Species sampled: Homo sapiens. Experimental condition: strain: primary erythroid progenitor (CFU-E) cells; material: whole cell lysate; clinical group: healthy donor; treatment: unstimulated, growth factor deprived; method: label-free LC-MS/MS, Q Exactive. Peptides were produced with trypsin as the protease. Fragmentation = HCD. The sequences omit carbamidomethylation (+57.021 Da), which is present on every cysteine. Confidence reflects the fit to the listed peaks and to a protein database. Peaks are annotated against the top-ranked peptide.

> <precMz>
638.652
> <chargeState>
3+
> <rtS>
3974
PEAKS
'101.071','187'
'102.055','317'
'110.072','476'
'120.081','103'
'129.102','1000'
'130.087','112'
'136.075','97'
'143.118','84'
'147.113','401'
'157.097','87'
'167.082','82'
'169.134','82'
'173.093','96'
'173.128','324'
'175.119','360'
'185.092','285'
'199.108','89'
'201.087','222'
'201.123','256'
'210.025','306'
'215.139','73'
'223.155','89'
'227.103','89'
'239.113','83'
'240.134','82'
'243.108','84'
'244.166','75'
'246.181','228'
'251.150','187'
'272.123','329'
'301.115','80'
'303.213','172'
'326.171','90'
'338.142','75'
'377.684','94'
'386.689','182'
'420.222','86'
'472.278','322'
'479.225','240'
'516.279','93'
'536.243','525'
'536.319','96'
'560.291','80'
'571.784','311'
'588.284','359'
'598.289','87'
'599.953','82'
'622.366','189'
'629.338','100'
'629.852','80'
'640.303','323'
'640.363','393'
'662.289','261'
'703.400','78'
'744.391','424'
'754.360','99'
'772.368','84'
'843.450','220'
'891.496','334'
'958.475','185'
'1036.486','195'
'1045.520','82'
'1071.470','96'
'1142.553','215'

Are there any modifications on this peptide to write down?
No.

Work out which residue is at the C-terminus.
The residue is lysine (K).

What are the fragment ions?
147.113  y1
246.181  y2
472.278  y4
744.391  y7
843.450  y8
958.475  y9
1045.520  y10
1142.553  y11
571.784  y11++
251.150  b2
588.284  b5
772.368  b7
386.689  b7++
1071.470  b10
536.243  b10++
129.102  y1-H2O
130.087  y1-NH3
754.360  b7-H2O
377.684  b7-H2O++
223.155  a2
560.291  a5
272.123  internal SPS
326.171  internal PEV
338.142  internal EHA
102.055  Imm-E
110.072  Imm-H

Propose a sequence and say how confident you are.
HLEHAPSPSDVSNAPEVK [very strong, 99%]

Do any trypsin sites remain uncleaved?
Zero missed sites.

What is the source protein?
Lysine-specific demethylase 3A (KDM3A, Q9Y4C1), residues 439 to 456.